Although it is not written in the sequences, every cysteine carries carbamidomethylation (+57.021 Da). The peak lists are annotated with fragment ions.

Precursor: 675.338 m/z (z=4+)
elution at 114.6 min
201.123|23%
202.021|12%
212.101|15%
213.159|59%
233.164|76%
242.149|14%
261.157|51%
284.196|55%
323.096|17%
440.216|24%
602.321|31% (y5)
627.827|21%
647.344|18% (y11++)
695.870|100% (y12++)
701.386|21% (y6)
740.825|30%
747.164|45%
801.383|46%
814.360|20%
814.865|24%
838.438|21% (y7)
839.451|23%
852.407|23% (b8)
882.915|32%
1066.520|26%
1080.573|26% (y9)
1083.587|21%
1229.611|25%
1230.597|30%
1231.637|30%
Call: KSETFSTAVDNQPNVEIHVLQGER [highly likely]
Elemental formula: C115H184N34O41 | Calculated monoisotopic mass: 2697.3358 Da | Share of listed intensity explained: 25% | Bond coverage: 7 of 23 | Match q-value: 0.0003 | Order not fixed by the main ion series: K1-A8, V9-Q12, N14-V15, E16-I17, L20-R24

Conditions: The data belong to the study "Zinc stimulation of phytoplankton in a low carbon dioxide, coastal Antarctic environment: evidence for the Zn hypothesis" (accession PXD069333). Sample details: organism: marine phytoplankton community (marine metagenome); material: seawater particulate biomass on GFF filter; setting: coastal Antarctic surface ocean, shipboard incubation. The digestion used trypsin. Data acquired on Orbitrap Fusion.